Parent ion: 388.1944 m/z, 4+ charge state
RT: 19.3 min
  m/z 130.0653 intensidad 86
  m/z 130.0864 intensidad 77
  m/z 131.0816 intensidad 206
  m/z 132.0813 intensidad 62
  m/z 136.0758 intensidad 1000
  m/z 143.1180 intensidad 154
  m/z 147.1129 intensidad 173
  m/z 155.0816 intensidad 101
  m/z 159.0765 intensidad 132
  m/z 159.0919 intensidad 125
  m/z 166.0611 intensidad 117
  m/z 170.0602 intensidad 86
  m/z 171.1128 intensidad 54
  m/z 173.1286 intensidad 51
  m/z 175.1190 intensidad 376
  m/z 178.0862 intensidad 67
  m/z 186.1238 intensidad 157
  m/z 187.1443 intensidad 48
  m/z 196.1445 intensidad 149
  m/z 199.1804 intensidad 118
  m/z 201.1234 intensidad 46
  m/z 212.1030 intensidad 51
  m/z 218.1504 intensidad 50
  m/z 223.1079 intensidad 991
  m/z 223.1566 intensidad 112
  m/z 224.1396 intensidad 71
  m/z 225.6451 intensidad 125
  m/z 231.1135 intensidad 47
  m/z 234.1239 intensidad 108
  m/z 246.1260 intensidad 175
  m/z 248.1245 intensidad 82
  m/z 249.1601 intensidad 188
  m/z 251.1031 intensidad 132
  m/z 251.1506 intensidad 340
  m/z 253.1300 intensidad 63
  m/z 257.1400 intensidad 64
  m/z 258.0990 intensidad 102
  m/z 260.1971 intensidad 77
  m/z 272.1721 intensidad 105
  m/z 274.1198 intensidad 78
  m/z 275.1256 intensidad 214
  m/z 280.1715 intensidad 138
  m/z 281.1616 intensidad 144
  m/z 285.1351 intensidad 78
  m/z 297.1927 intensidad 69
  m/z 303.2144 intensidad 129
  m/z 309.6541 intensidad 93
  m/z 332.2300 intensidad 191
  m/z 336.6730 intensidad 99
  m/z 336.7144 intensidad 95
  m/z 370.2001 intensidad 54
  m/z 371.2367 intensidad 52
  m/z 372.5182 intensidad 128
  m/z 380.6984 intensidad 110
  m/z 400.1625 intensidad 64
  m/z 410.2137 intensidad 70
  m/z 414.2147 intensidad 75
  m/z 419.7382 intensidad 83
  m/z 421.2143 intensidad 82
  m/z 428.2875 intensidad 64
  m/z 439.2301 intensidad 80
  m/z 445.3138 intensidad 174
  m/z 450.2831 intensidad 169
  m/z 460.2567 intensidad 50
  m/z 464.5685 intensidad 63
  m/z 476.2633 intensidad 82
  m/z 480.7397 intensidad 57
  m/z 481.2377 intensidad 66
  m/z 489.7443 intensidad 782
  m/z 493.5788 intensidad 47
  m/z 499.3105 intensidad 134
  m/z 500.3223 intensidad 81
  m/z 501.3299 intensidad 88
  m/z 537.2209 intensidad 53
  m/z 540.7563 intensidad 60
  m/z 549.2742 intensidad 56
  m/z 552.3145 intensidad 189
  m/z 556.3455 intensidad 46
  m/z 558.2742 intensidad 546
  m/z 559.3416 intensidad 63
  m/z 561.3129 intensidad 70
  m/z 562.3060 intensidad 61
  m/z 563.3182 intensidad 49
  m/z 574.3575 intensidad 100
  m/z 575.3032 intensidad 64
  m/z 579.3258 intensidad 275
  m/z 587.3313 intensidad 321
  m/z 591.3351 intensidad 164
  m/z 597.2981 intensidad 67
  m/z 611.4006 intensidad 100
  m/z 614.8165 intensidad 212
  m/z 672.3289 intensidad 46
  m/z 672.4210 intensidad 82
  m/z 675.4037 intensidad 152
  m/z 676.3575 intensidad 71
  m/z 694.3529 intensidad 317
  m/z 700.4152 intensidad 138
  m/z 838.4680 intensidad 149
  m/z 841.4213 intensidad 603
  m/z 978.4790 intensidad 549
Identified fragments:
* 175.1190 = y1
* 303.2144 = y2
* 450.2831 = y3
* 225.6451 = y3++
* 579.3258 = y4
* 694.3529 = y5
* 841.4213 = y6
* 421.2143 = y6++
* 978.4790 = y7
* 489.7443 = y7++
* 558.2742 = y8++
* 372.5182 = y8+++
* 614.8165 = y9++
* 410.2137 = y9+++
* 464.5685 = y10+++
* 493.5788 = y11+++
* 159.0765 = b2
* 561.3129 = y4-H2O
* 281.1616 = y4-H2O++
* 480.7397 = y7-H2O++
* 131.0816 = a2
* 223.1079 = SY-CO internal
* 223.1566 = LH-CO internal
* 251.1031 = SY internal
* 251.1506 = LH internal
* 257.1400 = HF-CO internal
* 275.1256 = HH internal
* 285.1351 = HF internal
* 400.1625 = HFD internal
* 414.2147 = YLH internal
* 537.2209 = HHFD internal
* 136.0758 = imm(Y)
* 481.2377 = y7-H2O++ M+1
Best hit: ASYLHHFDEFKR, probability 99%
Modifications: none; Chemical formula: C72H100N20O19; Calculated monoisotopic mass: 1548.7474 Da; Mass error: +0.7 ppm; Matched intensity: 56%; Backbone bonds with an ion: 11 of 11; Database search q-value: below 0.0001; Precursor neutral mass: 1548.748 Da; Residues the ladder does not order: none

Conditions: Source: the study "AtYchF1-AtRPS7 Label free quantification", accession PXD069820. Species: Arabidopsis thaliana. Sample conditions: material: whole seedlings; time: 11 days old. Protease used: trypsin. Fragment spectra were generated by HCD and measured on Orbitrap Fusion Lumos.